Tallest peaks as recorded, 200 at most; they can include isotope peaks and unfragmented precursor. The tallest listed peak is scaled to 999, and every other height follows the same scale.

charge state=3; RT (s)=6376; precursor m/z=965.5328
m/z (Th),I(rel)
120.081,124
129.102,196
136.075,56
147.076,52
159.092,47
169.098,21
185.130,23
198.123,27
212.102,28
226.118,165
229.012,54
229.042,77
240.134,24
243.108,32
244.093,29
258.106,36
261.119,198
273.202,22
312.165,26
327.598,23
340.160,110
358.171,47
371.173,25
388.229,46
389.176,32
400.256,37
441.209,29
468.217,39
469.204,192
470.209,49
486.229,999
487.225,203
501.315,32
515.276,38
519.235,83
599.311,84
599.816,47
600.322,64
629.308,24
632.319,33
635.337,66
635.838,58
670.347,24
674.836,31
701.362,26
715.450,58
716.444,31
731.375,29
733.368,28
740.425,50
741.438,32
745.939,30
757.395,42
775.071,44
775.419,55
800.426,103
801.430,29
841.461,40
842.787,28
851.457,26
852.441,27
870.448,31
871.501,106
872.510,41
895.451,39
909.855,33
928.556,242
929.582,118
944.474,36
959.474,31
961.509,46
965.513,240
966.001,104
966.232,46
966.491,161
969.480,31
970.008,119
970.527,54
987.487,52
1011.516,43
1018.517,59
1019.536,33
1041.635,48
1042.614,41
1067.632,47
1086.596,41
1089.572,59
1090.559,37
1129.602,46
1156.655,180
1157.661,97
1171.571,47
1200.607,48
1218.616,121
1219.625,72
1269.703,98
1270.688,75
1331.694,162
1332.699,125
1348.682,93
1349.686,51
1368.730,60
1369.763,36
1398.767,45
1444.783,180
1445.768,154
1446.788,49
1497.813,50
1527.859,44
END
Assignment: KTVASPGVTVEEAVEQIDIGGVTLLRAAA (0.90)
Modified residues: none
Theoretical neutral mass: 2893.5761 Da
Precursor mass error: +0.2 ppm
Backbone bonds with an ion: 11 of 28
Neutral mass: 2893.577 Da
Order not shown by the fragments: K1-A4, S5-V8, V10-A13, E15-I17, G20-V22, T23-L24, R26-A29
Fragment matches: 388.229 = y4, 501.315 = y5, 715.450 = y7, 928.556 = y10, 1041.635 = y11, 1156.655 = y12, 400.256 = b4, 740.425 = b8, 841.461 = b9, 635.337 = b13^2+, 1368.730 = b14, 1090.559 = b22^2+, 635.838 = b13^2+ iso1, 1157.661 = y12 iso1

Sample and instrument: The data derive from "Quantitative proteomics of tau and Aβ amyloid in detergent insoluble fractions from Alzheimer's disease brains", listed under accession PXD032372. organism=Homo sapiens. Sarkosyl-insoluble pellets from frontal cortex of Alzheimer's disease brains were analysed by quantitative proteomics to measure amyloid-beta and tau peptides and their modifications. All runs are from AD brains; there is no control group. Experimental condition: material: frontal cortex; clinical group: Alzheimer's disease. The digestion used Lys-N. Tandem mass spectra were obtained on Orbitrap Eclipse by means of HCD fragmentation.